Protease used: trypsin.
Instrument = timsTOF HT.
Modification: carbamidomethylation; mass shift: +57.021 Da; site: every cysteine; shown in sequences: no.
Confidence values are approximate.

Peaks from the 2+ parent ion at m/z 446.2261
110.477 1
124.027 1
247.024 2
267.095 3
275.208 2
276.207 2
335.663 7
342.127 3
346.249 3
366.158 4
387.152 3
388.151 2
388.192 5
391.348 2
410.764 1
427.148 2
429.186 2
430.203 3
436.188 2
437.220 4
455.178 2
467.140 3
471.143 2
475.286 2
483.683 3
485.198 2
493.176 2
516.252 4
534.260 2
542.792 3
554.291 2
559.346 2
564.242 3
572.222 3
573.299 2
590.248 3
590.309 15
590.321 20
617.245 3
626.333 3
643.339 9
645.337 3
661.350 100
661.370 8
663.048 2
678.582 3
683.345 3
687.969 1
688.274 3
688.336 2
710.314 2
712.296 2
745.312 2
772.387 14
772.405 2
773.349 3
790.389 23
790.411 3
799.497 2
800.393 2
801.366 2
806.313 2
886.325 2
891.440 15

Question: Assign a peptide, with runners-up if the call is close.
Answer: TEADEAKK [99%]

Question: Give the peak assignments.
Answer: 275.21 = y2 | 346.25 = y3 | 387.15 = internal ADEA | 437.22 = parent-H2O(2+) | 475.29 = y4 | 573.30 = y5-NH3 | 590.31 = y5 | 617.25 = b6 | 643.34 = y6-H2O | 661.35 = y6 | 772.39 = y7-H2O | 790.39 = y7 | 891.44 = parent

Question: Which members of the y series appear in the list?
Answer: y2, y3, y4, y5, y6 and y7.

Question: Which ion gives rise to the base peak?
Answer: The ion y6 accounts for m/z 661.350: the last 6 residues (ADEAKK), charge 1+.

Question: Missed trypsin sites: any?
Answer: Count: 1. Location: after K7.

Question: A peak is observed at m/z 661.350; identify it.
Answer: The m/z 661.350 peak is y6, meaning the last 6 residues (ADEAKK), charge 1+.